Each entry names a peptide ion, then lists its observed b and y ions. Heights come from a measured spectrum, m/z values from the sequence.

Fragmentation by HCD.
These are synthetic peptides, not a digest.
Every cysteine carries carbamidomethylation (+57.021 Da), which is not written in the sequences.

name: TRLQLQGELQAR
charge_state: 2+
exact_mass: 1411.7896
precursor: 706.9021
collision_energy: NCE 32
mass: [175.119,246.156,258.156,371.240,374.215,399.235,463.756,487.299,499.299,520.298,578.328,612.383,616.341,619.846,656.378,673.363,740.441,797.463,801.421,914.505,926.505,1039.589,1042.564,1155.648,1167.648,1238.685]
h: [98,21,33,20,17,4,13,77,20,8,7,22,7,5,26,79,35,14,73,69,100,38,40,74,31,30]
label: ["y(1)+","y(2)+","b(2)+","b(3)+","y(3)+","b(7)++","b(8)++","y(4)+","b(4)+","b(9)++","y(10)++","b(5)+","y(5)+","b(11)++","y(11)++","y(6)+","b(6)+","b(7)+","y(7)+","y(8)+","b(8)+","b(9)+","y(9)+","y(10)+","b(10)+","b(11)+"]

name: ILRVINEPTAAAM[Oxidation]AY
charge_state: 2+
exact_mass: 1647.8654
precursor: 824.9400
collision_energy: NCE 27
mass: [182.081,227.175,253.118,383.277,400.154,471.191,554.330,589.848,595.429,625.367,698.884,709.472,734.403,811.365,838.515,1036.615,1107.652,1178.689,1249.726]
h: [71,24,22,19,25,28,26,100,31,90,26,21,63,29,72,28,56,62,51]
label: ["y(1)+","b(2)+","y(2)+","b(3)+","y(3)+","y(4)+","b(10)++","b(11)++","b(5)+","b(12)++","b(13)++","b(6)+","b(14)++","y(8)+","b(7)+","b(9)+","b(10)+","b(11)+","b(12)+"]

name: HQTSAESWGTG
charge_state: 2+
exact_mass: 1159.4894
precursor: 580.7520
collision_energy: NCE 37
mass: [177.087,234.108,266.125,367.172,371.162,454.204,507.220,525.242,636.262,654.284,707.299,741.316,794.332,927.396,984.417]
h: [64,12,100,22,9,16,26,36,12,61,5,69,5,27,12]
label: ["y(2)+","y(3)+","b(2)+","b(3)+","b(7)++","b(4)+","y(5)+","b(5)+","y(6)+","b(6)+","y(7)+","b(7)+","y(8)+","b(8)+","b(9)+"]

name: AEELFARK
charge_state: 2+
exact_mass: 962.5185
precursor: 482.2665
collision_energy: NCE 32
mass: [147.113,201.087,261.163,303.214,317.705,330.130,374.251,382.227,443.214,446.748,521.319,634.404,763.446,817.420,892.489]
h: [5,89,5,6,9,39,32,14,3,13,83,64,100,4,10]
label: ["y(1)+","b(2)+","y(4)++","y(2)+","y(5)++","b(3)+","y(3)+","y(6)++","b(4)+","y(7)++","y(4)+","y(5)+","y(6)+","b(7)+","y(7)+"]

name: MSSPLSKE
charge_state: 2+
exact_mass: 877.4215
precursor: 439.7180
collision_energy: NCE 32
mass: [148.060,219.080,276.155,287.166,306.112,363.187,476.271,573.324,660.356,747.388]
h: [11,23,36,51,7,76,29,100,42,57]
label: ["y(1)+","b(2)+","y(2)+","y(5)++","b(3)+","y(3)+","y(4)+","y(5)+","y(6)+","y(7)+"]

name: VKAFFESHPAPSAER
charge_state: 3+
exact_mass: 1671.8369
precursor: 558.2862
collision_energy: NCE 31
mass: [175.119,228.171,280.145,299.208,364.190,375.199,432.720,462.231,473.743,476.236,522.269,540.757,559.283,614.291,630.321,687.826,723.344,727.373,787.392,809.419,864.432,946.478,951.464,1080.507,1227.575]
h: [8,17,9,6,14,5,7,2,5,8,2,5,44,19,7,26,100,83,9,2,6,5,4,2,1]
label: ["y(1)+","b(2)+","y(5)++","b(3)+","y(7)++","y(3)+","y(8)++","y(4)+","b(8)++","y(9)++","b(9)++","y(10)++","y(5)+","y(11)++","y(6)+","y(12)++","y(13)++","y(7)+","y(14)++","b(7)+","y(8)+","b(8)+","y(9)+","y(10)+","y(11)+"]

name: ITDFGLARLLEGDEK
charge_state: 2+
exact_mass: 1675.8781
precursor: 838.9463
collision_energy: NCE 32
mass: [147.113,215.139,276.155,330.166,391.182,448.204,534.256,577.246,600.833,674.367,690.330,731.880,782.404,803.415,874.478,959.516,987.562,1030.553,1100.646,1143.637,1200.658,1229.689,1347.727,1401.737,1462.754,1530.780,1563.801]
h: [47,24,100,24,12,59,12,29,6,88,12,29,47,6,12,12,12,18,24,6,29,35,12,76,24,24,6]
label: ["y(1)+","b(2)+","y(2)+","b(3)+","y(3)+","y(4)+","b(5)+","y(5)+","y(11)++","y(12)++","y(6)+","y(13)++","y(14)++","y(7)+","b(8)+","y(8)+","b(9)+","y(9)+","b(10)+","y(10)+","y(11)+","b(11)+","y(12)+","b(13)+","y(13)+","b(14)+","y(14)+"]